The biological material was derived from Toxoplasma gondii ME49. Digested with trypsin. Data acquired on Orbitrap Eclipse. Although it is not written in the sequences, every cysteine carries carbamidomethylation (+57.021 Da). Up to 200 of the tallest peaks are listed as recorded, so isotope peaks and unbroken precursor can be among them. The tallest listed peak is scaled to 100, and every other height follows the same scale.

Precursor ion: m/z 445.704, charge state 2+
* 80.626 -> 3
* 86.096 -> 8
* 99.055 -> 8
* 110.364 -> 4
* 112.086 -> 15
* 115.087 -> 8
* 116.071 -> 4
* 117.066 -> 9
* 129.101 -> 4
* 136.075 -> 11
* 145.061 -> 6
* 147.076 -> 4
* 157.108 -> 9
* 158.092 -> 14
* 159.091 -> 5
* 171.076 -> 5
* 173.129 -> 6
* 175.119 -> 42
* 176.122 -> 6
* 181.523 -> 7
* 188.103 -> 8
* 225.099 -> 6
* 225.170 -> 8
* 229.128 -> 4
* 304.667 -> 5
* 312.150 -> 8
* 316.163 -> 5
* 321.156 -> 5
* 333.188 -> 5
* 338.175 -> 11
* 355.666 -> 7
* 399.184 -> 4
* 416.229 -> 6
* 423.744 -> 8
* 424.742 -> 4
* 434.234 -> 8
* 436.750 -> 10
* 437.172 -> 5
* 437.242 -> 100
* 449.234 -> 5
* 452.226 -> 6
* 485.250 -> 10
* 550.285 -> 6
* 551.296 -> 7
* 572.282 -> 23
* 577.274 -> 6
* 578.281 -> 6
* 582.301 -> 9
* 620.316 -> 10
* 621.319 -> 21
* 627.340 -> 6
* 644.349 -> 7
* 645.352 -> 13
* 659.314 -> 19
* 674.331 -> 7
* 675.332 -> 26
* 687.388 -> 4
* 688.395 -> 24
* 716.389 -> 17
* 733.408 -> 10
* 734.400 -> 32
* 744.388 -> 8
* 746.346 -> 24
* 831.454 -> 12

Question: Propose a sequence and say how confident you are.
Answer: GSSSSFYR
Confidence in the match: almost certain

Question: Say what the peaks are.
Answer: 112.09 is R-NH3 immonium | 117.07 is a2 | 136.08 is Y immonium | 145.06 is b2 | 157.11 is y1-H2O | 158.09 is y1-NH3 | 175.12 is y1 | 176.12 is y1 iso1 | 321.16 is y2-NH3 | 485.25 is y3 | 572.28 is y4 | 659.31 is y5 | 746.35 is y6

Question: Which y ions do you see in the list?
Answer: y1, y3, y4, y5 and y6.

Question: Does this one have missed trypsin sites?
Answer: The peptide contains none.